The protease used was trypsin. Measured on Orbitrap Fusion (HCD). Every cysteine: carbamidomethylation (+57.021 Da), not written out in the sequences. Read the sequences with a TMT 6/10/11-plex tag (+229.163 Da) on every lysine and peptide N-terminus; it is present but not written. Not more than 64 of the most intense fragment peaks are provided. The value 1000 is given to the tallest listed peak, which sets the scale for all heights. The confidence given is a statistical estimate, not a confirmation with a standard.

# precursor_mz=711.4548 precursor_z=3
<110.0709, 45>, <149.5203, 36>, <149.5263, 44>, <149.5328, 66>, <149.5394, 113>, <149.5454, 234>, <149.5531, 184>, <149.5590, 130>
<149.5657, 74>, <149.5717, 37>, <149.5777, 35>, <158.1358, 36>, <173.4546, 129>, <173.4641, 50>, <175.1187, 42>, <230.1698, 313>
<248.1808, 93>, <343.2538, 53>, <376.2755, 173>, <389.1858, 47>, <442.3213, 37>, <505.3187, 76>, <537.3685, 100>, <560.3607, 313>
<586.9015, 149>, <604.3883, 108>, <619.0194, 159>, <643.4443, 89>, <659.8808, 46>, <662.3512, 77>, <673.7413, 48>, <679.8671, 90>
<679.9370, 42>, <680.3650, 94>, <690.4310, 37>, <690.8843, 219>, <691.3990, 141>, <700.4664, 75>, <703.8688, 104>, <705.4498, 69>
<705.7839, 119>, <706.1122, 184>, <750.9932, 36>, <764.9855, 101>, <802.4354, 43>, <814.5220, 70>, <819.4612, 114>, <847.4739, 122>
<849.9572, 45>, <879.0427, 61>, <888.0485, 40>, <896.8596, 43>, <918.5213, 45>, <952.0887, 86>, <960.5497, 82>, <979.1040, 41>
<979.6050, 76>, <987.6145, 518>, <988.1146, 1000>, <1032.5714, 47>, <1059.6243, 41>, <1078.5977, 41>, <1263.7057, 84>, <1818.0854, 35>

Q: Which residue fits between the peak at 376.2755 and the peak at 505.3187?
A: Gap 129.0432: glutamate (E), residue mass 129.0426.

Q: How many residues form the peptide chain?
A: It contains 10 residues.

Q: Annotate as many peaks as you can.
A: [(376.2755, "y1"), (505.3187, "y2"), (604.3883, "y3"), (847.4739, "y5"), (960.5497, "y6"), (1059.6243, "y7"), (537.3685, "b3^2+"), (586.9015, "b4^2+"), (643.4443, "b5^2+"), (700.4664, "b6^2+"), (764.9855, "b7^2+"), (814.5220, "b8^2+"), (879.0427, "b9^2+"), (705.4498, "p-H2O^3+"), (705.7839, "p-NH3^3+"), (230.1698, "intact tag"), (706.1122, "p-NH3^3+ M+1")]

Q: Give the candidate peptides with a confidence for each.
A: KKEVINEVEK
Match probability: 99%